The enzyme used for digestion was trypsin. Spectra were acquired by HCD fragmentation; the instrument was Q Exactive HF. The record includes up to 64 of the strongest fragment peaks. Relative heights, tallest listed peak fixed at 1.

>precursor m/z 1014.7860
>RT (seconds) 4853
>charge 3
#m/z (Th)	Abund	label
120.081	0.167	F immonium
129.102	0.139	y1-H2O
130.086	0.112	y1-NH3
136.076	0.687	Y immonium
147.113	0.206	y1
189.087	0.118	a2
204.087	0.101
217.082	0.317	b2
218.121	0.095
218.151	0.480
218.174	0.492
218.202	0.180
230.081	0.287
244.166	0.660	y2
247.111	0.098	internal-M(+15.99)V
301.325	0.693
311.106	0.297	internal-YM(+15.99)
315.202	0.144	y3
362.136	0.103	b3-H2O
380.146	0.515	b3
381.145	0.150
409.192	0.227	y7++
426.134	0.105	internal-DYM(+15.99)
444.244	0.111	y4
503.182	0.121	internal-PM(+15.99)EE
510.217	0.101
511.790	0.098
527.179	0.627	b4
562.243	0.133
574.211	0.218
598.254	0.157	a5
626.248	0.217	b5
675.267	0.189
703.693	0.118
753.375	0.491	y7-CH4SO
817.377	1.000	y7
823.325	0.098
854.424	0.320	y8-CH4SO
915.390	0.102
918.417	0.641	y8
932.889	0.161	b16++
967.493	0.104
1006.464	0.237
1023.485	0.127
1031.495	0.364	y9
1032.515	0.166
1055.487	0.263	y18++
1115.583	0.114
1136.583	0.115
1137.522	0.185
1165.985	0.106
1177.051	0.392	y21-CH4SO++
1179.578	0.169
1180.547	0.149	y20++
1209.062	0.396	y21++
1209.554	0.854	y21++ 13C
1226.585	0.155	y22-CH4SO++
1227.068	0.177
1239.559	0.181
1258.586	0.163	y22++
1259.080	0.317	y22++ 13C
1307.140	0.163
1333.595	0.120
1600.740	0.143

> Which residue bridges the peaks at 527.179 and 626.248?
They sit 99.069 apart, and that matches valine (V) (residue mass 99.068).

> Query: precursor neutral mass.
3041.336 Da, calculated as (m/z − 1.00728) × 3.

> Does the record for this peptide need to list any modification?
Yes, it bears oxidation on M4 and oxidation on M21.

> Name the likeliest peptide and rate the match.
TDYM(+15.99)VGSYGPRAEEYEFLTPM(+15.99)EEAPK (confidence 0.99)

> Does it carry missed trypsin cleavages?
The count is 1, after R11.